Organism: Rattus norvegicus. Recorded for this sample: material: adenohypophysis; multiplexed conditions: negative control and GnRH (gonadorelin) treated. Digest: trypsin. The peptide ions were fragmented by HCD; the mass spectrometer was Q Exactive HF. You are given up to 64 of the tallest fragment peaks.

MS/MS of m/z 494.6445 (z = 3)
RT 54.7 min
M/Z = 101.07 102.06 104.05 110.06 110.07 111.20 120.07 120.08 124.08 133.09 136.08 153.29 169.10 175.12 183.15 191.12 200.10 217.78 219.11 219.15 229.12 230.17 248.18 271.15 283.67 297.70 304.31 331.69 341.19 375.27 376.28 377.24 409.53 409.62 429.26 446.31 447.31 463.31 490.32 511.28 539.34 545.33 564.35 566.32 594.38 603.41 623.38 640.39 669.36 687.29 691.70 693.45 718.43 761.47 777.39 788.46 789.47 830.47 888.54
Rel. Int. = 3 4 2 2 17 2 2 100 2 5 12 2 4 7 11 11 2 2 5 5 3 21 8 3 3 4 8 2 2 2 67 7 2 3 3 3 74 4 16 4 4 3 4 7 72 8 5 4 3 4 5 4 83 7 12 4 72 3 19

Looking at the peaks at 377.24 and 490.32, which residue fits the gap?
A difference of 113.08 is observed; it matches leucine or isoleucine (L/I), residue mass 113.08.

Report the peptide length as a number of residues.
The peptide is 9 residues long.

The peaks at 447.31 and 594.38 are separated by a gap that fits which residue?
Here the gap is 147.07, a match for phenylalanine (F) with its residue mass of 147.07.

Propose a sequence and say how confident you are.
[+229.1629]-FLLDAVFAK[+229.1629]
Confidence: 99%
Alternative assignments: none

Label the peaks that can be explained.
y1: 376.28
y2: 447.31
y3: 594.38
y3(2+): 297.70
y4: 693.45
b1: 377.24
b2: 490.32
b3: 603.41
b4: 718.43
b5: 789.47
b6: 888.54
a5: 761.47
FA-28 internal: 191.12
FA internal: 219.11
LD internal: 229.12
imm F: 120.08
whole tag: 230.17

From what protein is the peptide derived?
Ubiquitin carboxyl-terminal hydrolase 47 (Usp47, A0A8I6A571), residues 1160 to 1168.

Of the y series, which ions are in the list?
y1, y2, y3 and y4.